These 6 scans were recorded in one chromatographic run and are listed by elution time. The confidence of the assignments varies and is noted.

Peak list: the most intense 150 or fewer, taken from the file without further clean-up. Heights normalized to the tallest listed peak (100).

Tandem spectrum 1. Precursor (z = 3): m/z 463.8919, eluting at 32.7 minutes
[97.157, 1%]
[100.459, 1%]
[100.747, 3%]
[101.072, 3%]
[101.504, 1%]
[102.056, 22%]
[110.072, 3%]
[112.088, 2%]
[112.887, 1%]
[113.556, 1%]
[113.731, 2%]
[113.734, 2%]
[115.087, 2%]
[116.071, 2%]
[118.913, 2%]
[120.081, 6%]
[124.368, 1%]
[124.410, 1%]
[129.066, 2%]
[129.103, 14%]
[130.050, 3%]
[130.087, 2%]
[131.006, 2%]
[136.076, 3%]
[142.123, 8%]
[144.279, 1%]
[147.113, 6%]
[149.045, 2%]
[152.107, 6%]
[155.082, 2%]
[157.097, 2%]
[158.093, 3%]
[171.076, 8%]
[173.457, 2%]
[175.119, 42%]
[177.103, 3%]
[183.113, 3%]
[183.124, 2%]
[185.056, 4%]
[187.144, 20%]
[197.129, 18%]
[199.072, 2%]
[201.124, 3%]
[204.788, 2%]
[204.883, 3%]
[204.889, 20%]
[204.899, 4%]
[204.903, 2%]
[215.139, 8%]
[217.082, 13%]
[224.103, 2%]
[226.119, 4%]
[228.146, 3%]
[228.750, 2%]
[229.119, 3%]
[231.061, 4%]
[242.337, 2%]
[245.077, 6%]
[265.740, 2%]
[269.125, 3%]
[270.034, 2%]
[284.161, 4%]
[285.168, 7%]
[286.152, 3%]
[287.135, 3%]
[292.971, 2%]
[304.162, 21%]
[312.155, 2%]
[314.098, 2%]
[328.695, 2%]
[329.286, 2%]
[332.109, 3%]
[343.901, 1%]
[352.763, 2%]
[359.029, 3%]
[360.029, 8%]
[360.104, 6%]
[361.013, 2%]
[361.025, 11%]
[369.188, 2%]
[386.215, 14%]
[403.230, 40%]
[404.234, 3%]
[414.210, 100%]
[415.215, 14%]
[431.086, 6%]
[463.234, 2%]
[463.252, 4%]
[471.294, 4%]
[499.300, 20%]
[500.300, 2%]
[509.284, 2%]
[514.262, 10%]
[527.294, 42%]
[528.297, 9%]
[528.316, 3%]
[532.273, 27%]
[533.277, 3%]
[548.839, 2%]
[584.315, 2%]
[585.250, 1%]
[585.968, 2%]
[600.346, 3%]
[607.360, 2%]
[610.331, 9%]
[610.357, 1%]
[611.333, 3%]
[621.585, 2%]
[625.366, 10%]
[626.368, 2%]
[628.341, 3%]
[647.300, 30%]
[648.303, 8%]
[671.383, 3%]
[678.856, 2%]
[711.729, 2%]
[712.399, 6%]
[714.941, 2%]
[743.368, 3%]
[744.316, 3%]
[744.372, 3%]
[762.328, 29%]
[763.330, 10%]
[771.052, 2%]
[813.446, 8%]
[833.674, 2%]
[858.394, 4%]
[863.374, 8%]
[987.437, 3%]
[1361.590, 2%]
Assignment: unidentified
Observed mass: 1388.654 Da

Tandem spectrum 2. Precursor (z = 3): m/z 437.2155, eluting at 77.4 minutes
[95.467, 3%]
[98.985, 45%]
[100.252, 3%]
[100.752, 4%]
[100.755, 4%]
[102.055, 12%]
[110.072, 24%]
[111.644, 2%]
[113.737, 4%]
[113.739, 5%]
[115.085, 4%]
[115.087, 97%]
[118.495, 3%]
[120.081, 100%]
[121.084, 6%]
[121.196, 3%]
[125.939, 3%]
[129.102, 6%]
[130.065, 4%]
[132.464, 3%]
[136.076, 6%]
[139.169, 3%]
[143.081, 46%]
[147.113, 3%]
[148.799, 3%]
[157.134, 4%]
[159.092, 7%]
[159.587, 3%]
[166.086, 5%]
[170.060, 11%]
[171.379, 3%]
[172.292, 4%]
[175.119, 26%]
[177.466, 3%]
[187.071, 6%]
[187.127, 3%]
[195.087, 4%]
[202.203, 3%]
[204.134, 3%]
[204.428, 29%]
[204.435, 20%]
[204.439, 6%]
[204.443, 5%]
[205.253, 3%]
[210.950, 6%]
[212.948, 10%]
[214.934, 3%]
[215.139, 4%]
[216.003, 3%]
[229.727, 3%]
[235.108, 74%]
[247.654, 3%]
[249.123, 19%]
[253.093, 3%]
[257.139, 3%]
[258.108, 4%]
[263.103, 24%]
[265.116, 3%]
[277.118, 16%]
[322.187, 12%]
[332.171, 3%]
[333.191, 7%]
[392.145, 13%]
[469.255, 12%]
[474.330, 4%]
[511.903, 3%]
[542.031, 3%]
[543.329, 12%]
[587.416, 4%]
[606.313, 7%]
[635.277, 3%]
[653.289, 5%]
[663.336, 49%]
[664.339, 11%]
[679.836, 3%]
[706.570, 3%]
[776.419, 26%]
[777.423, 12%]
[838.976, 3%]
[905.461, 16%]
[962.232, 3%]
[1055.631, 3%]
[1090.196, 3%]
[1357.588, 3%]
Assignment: AADFEIGHFFR
Assignment confidence: almost certain
Error: -0.3 ppm; Bonds covered: 9 of 10; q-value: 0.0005; Observed mass: 1308.625 Da
Assigned peaks: imm E = 102.055, imm H = 110.072, a2 = 115.087, imm F = 120.081, imm F isotope = 121.084, b2 = 143.081, y1 = 175.119, internal AD = 187.071, internal GH = 195.087, internal DF-CO = 235.108, internal FE-CO = 249.123, b3 = 258.108, internal DF = 263.103, internal FE = 277.118, y2 = 322.187, y5^2+ = 332.171, internal DFE = 392.145, y3 = 469.255, y4 = 606.313, y5 = 663.336, y5 isotope = 664.339, y6 = 776.419, y6 isotope = 777.423, y7 = 905.461

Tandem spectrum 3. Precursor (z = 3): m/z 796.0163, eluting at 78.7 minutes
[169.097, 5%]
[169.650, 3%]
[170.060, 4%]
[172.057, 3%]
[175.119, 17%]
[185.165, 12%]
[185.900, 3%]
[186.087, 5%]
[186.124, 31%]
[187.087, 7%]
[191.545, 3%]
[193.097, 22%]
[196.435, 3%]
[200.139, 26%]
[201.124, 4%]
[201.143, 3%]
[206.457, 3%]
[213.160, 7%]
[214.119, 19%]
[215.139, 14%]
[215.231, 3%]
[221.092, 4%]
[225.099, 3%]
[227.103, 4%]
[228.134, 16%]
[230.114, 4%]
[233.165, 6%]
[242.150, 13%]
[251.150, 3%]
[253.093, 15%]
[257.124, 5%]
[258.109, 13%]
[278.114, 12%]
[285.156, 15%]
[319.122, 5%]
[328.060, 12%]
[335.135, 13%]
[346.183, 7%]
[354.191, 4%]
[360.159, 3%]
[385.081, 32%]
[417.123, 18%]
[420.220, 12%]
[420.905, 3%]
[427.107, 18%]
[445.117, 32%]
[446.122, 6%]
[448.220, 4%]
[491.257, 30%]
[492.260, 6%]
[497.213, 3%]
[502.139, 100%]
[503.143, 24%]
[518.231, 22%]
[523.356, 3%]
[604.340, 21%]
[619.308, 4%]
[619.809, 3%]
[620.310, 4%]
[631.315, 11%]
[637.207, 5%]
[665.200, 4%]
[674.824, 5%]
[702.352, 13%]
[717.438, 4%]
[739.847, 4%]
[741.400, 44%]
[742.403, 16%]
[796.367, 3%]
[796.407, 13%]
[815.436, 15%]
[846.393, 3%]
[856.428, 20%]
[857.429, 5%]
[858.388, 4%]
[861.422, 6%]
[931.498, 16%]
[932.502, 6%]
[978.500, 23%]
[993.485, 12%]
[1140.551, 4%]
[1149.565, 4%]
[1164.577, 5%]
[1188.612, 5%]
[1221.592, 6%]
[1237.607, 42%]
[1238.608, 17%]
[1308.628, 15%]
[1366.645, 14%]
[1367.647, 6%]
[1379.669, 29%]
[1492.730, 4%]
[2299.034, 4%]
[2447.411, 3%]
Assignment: C[+39.9949]DWGYNIQEPFHDHLAGSTR
Assignment confidence: more likely than not
Observed mass: 2385.027 Da
Assigned peaks: y1 = 175.119, internal GY-CO = 193.097, internal NI-CO = 200.139, internal NI-CO isotope = 201.143, internal GY = 221.092, internal HD-CO = 225.099, internal EP = 227.103, internal NI = 228.134, internal QE-CO = 230.114, internal IQ = 242.150, internal HL = 251.150, internal HD = 253.093, internal QE = 258.109, internal YN = 278.114, internal GYN = 335.135, a3 = 417.123, y4 = 420.220, b3-H2O = 427.107, b3 = 445.117, b3 isotope = 446.122, internal GYNI = 448.220, y5 = 491.257, y5 isotope = 492.260, internal PFHD = 497.213, b4 = 502.139, b4 isotope = 503.143, y6 = 604.340, y11^2+ = 619.308, y11^2+ isotope = 619.809, y11^2+ 2nd isotope = 620.310, a5 = 637.207, b5 = 665.200, y12-H2O^2+ = 674.824, y7 = 741.400, y7 isotope = 742.403, y8 = 856.428, y8 isotope = 857.429, y15^2+ = 861.422, y9 = 993.485, y10 = 1140.551, y11 = 1237.607, y11 isotope = 1238.608, y12 = 1366.645, y12 isotope = 1367.647

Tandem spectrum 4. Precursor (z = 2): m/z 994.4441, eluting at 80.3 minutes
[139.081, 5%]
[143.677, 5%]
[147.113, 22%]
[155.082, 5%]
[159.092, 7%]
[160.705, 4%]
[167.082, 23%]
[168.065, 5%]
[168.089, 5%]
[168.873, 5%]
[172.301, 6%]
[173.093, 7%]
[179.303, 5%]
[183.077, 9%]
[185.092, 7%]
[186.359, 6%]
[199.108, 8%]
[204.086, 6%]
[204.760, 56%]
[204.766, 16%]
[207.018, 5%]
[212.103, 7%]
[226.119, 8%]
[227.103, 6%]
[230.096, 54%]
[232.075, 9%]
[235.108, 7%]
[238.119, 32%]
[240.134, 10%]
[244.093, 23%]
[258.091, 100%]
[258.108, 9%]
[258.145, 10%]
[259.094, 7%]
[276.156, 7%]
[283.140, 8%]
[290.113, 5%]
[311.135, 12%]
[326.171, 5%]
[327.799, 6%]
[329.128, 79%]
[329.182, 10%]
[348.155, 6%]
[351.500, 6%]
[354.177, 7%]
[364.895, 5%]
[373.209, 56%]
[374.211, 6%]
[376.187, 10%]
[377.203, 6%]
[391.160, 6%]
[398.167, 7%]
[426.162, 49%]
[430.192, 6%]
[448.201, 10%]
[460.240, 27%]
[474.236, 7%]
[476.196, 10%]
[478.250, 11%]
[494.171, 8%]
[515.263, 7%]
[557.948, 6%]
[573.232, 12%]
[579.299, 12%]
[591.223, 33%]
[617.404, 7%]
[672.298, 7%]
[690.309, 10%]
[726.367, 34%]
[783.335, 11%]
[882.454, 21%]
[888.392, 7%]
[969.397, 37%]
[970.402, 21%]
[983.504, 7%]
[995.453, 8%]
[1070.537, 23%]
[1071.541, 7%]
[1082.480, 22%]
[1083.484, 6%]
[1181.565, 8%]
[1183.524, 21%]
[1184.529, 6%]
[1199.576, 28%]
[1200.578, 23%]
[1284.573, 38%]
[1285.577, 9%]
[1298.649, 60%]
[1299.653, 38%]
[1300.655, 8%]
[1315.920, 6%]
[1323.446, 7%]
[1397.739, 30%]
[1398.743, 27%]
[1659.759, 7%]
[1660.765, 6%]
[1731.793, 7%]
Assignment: PC[+57.0215]AFDLTTLGEC[+57.0215]YSPEK
Assignment confidence: almost certain
Error: +1.7 ppm; Bonds covered: 13 of 16; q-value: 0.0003; Observed mass: 1986.874 Da
Assigned peaks: y1 = 147.113, internal SP-H2O = 167.082, internal SP = 185.092, internal PE-CO = 199.108, internal PE = 227.103, a2 = 230.096, internal C[+57.0215]A = 232.075, b2 = 258.091, y2-H2O = 258.145, b2 isotope = 259.094, y2 = 276.156, b3 = 329.128, internal YSP = 348.155, y3 = 373.209, y3 isotope = 374.211, internal FDL = 376.187, a4 = 448.201, y4 = 460.240, b4 = 476.196, internal C[+57.0215]AFD = 494.171, b5 = 591.223, y6 = 783.335, b8-H2O = 888.392, y8 = 969.397, y8 isotope = 970.402, y9 = 1082.480, y9 isotope = 1083.484, y10 = 1183.524, y10 isotope = 1184.529, y11 = 1284.573, y11 isotope = 1285.577, y14 = 1659.759, y14 isotope = 1660.765

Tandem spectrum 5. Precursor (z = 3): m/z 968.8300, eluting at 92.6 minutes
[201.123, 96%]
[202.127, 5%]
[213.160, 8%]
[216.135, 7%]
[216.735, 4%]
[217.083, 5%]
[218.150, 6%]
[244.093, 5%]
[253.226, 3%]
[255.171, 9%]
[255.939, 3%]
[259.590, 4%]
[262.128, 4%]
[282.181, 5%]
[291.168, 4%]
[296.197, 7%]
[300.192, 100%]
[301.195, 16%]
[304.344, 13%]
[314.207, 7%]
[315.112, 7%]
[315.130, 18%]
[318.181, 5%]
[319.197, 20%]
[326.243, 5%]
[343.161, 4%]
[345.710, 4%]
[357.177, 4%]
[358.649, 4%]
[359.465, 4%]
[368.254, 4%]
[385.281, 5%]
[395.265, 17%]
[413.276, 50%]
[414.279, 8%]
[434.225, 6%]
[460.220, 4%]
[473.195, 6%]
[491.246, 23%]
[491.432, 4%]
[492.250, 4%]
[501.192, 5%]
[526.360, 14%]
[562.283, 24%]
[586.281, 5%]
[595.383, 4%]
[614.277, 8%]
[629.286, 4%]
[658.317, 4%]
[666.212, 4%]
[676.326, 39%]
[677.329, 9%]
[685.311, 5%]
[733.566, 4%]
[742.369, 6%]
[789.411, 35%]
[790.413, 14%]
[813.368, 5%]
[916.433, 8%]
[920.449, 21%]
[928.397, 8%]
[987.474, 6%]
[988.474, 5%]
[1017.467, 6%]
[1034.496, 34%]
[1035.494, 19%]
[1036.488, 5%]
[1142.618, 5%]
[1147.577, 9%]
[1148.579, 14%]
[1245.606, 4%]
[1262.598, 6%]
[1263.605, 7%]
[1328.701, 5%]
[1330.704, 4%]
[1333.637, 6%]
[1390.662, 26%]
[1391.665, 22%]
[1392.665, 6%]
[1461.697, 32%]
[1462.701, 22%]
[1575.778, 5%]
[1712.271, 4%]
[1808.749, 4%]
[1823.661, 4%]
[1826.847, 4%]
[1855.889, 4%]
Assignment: SIVLLSSKPGC[+57.0215]WIAGADINMLNAGDTAK isolated at M+2
Assignment confidence: almost certain
Bonds covered: 20 of 27; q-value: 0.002; Observed mass: 2903.468 Da (M+2 peak)
Assigned peaks: b2 = 201.123, b2 isotope = 202.127, internal IV = 213.160, internal SK = 216.135, internal DT = 217.083, y2 = 218.150, internal GAD = 244.093, b3-H2O = 282.181, internal LLS-H2O = 296.197, b3 = 300.192, b3 isotope = 301.195, internal LLS = 314.207, internal PGC[+57.0215] = 315.112, internal AGAD = 315.130, y3 = 319.197, internal IVL = 326.243, internal DIN = 343.161, internal GADI = 357.177, a4 = 385.281, b4-H2O = 395.265, b4 = 413.276, b4 isotope = 414.279, y4 = 434.225, y5 = 491.246, y5 isotope = 492.250, internal PGC[+57.0215]W = 501.192, b5 = 526.360, y6 = 562.283, b6-H2O = 595.383, internal PGC[+57.0215]WI = 614.277, y7-H2O = 658.317, y7 = 676.326, y7 isotope = 677.329, internal PGC[+57.0215]WIA = 685.311, y8 = 789.411, y8 isotope = 790.413, y9 = 920.449, y10-NH3 = 1017.467, y10 = 1034.496, y10 isotope = 1035.494, y10 2nd isotope = 1036.488, b11 = 1142.618, y11 = 1147.577, y11 isotope = 1148.579, y24^2+ = 1245.606, y12 = 1262.598, y12 isotope = 1263.605, b12 = 1328.701, y13 = 1333.637, y14 = 1390.662, y14 isotope = 1391.665, y14 2nd isotope = 1392.665, y15 = 1461.697, y15 isotope = 1462.701

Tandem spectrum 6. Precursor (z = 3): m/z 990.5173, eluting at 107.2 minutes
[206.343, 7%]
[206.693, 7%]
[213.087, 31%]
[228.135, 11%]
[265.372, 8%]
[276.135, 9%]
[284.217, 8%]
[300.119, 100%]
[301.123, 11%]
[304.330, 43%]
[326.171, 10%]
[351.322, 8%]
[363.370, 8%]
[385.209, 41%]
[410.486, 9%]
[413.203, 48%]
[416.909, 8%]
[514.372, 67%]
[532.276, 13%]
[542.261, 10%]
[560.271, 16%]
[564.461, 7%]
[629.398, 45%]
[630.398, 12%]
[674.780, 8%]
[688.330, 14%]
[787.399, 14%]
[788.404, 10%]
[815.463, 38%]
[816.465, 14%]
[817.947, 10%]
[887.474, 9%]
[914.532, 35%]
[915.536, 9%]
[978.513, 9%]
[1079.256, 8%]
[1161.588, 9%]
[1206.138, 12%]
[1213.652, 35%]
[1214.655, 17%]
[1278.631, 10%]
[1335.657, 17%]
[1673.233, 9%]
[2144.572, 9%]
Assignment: SPDLFQVVQLEGPPAGVGNQVADDILIR with a sodium ion in place of a proton (+21.982 Da) (unlocalised)
Assignment confidence: about even
Observed mass: 2968.530 Da
Assigned peaks: internal PD = 213.087, internal QV = 228.135, internal FQ = 276.135, b3 = 300.119, b3 isotope = 301.123, internal PDL = 326.171, a4 = 385.209, b4 = 413.203, y4 = 514.372, a5 = 532.276, b5-H2O = 542.261, b5 = 560.271, y5 = 629.398, y5 isotope = 630.398, b6 = 688.330, b7 = 787.399, b7 isotope = 788.404, y7 = 815.463, y7 isotope = 816.465, y16^2+ = 817.947, y8 = 914.532, y8 isotope = 915.536, y19^2+ = 978.513, y11 = 1213.652, y11 isotope = 1214.655, b11 = 1278.631, b12 = 1335.657

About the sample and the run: The digest was prepared with trypsin. Spectra from Q Exactive.